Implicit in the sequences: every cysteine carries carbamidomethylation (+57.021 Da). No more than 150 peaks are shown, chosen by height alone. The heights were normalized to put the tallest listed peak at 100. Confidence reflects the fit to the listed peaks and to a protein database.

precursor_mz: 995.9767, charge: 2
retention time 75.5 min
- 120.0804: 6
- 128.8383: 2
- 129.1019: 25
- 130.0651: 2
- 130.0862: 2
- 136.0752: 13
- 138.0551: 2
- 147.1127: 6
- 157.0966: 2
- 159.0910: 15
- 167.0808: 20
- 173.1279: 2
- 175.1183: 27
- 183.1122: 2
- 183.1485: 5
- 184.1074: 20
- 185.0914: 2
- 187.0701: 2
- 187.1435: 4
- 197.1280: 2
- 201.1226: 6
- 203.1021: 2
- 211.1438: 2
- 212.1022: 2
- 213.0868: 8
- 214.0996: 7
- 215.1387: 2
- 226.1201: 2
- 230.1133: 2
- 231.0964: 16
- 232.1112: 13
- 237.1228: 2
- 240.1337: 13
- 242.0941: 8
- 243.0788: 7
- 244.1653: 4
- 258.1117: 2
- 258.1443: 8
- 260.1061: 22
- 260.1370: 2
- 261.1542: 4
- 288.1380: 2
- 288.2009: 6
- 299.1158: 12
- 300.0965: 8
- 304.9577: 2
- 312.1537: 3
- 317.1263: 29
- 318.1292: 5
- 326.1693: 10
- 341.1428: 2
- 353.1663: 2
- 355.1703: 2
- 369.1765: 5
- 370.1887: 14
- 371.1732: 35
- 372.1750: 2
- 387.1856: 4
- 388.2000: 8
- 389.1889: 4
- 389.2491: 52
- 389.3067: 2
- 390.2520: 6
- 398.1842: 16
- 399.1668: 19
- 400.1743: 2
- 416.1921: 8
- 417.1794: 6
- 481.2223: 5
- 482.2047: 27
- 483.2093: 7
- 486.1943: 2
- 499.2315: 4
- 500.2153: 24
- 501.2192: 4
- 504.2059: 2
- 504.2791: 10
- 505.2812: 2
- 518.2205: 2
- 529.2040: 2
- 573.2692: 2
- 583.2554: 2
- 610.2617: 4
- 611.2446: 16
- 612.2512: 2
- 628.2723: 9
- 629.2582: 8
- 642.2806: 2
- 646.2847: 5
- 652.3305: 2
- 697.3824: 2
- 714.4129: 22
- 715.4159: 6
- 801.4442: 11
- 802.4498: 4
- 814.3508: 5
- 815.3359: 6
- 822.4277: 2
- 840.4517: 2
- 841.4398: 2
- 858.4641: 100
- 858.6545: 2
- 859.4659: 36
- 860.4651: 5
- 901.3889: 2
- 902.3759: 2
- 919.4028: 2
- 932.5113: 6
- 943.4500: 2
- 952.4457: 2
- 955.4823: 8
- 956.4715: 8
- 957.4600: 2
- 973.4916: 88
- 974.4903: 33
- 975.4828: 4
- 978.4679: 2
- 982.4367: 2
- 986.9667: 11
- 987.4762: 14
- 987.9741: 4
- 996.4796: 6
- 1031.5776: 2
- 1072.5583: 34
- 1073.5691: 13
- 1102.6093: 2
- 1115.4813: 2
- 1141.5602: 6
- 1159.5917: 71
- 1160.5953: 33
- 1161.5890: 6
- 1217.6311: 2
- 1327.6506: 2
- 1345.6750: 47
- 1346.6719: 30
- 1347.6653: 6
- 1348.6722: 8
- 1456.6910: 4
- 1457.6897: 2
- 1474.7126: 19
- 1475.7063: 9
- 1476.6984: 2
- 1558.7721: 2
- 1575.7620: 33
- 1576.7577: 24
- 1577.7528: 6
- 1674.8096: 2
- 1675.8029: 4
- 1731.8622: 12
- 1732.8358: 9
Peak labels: 175.1183 (y1); 288.2009 (y2); 389.2491 (y3); 504.2791 (y4); 714.4129 (y6); 801.4442 (y7); 858.4641 (y8); 973.4916 (y9); 1072.5583 (y10); 1159.5917 (y11); 1345.6750 (y12); 1474.7126 (y13); 1575.7620 (y14); 1731.8622 (y16); 260.1061 (b2); 317.1263 (b3); 416.1921 (b4); 646.2847 (b6); 919.4028 (b8); 697.3824 (y6-NH3); 840.4517 (y8-H2O); 841.4398 (y8-NH3); 955.4823 (y9-H2O); 956.4715 (y9-NH3); 1327.6506 (y12-H2O); 1456.6910 (y13-H2O); 242.0941 (b2-H2O); 243.0788 (b2-NH3); 299.1158 (b3-H2O); 300.0965 (b3-NH3); 398.1842 (b4-H2O); 399.1668 (b4-NH3); 499.2315 (b5-H2O); 500.2153 (b5-NH3); 628.2723 (b6-H2O); 629.2582 (b6-NH3); 814.3508 (b7-H2O); 815.3359 (b7-NH3); 901.3889 (b8-H2O); 902.3759 (b8-NH3); 1115.4813 (b10-H2O); 232.1112 (a2); 388.2000 (a4); 986.9667 (p-H2O++); 129.1019 (internal GV-CO); 157.0966 (internal GV); 167.0808 (internal SP-H2O); 173.1279 (internal VT-CO); 183.1122 (internal VT-H2O); 183.1485 (internal PI-CO); 185.0914 (internal SP); 187.1435 (internal TL-CO); 197.1280 (internal TL-H2O); 201.1226 (internal VT); 203.1021 (internal TE-CO); 211.1438 (internal PI); 213.0868 (internal TE-H2O); 215.1387 (internal TL); 231.0964 (internal TE); 240.1337 (internal GVT-H2O); 258.1443 (internal GVT); 288.1380 (internal MGV); 326.1693 (internal PID); 387.1856 (internal GVTE); 504.2059 (internal TEWS); 159.0910 (imm(W)); 318.1292 (b3 iso1); 390.2520 (y3 iso1); 400.1743 (b4-NH3 iso1); 501.2192 (b5-NH3 iso1); 505.2812 (y4 iso1); 715.4159 (y6 iso1); 802.4498 (y7 iso1); 859.4659 (y8 iso1); 860.4651 (y8 iso2); 974.4903 (y9 iso1); 987.4762 (p-H2O++ iso1); 987.9741 (p-H2O++ iso2); 1073.5691 (y10 iso1); 1160.5953 (y11 iso1); 1161.5890 (y11 iso2); 1346.6719 (y12 iso1); 1347.6653 (y12 iso2); 1348.6722 (y12 iso3); 1457.6897 (y13-H2O iso1); 1475.7063 (y13 iso1); 1476.6984 (y13 iso2); 1576.7577 (y14 iso1); 1577.7528 (y14 iso2)
Top hit: QMGVTEWSVN(deam)GSPIDTLR
Reliability: high, 99%
Modifications: deamidation on N10
Formula: C85H135N23O30S
Calculated monoisotopic mass: 1989.9466 Da
Mass error: -3.9 ppm
Matched intensity: 81%
Backbone bonds with an ion: 15 of 17
From protein: Protein Wiz (Wiz, O88286)
Residues: 1285-1302
Species: Mus musculus
Precursor neutral mass: 1989.939 Da
Order taken from the database: Q1-M2, P13-I14

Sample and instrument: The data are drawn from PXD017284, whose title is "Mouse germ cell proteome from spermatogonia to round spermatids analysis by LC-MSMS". The sample derives from Mus musculus. Sample details: material: male germ cells; fraction: fraction 2. The digest was prepared with trypsin. Fragment spectra were generated by HCD and measured on Q Exactive HF.